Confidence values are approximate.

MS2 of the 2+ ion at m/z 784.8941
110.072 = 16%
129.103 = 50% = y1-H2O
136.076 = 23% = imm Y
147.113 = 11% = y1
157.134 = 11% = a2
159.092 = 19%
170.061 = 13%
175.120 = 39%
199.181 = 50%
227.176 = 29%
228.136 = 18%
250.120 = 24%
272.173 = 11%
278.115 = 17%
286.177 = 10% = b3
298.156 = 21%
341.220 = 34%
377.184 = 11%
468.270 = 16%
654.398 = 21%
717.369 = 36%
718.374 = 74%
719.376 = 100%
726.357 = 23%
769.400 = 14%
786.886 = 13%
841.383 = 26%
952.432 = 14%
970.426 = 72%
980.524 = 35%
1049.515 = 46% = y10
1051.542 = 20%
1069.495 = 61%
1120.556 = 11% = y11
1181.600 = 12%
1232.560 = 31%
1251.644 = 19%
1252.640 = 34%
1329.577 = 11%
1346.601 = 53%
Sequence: ALTYAPSSSSEISQK
Certainty: high, 90%
Other candidates: -
Molecular formula: C67H109N17O26; Calculated mass: 1567.7730 Da; Mass error: +0.4 ppm; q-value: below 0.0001

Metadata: The enzyme used for digestion was trypsin. Fragmented using HCD.